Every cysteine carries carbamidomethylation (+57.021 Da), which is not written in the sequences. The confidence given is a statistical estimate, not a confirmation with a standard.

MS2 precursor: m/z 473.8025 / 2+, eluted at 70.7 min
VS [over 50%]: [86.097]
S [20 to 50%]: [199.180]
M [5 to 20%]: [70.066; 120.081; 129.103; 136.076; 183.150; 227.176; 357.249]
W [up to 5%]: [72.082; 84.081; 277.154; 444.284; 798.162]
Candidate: ILYISPLK
ID confidence: 0.90
Calculated monoisotopic mass: 945.5899 Da
Bonds covered: 3 of 7
Precursor neutral mass: 945.590 Da
Explained peaks:
| m/z | ion |
|---|---|
| 357.249 | y3 |
| 444.284 | y4 |
| 227.176 | b2 |
| 129.103 | y1-H2O |
| 199.180 | a2 |
| 277.154 | LY internal |
| 70.066 | immonium P |
| 84.081 | immonium K-NH3 |
| 86.097 | immonium L/I |
| 136.076 | immonium Y |

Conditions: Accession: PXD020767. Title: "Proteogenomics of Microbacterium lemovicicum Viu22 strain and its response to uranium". The sample derives from Microbacterium sp. LEw-1055. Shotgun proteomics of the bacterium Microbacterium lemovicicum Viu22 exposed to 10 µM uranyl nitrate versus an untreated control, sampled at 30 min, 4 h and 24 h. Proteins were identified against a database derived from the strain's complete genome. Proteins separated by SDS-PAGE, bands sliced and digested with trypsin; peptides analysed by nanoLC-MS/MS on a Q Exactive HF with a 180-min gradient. Sample conditions: strain: Viu22. The sample was digested using trypsin. Acquisition instrument: Q Exactive HF.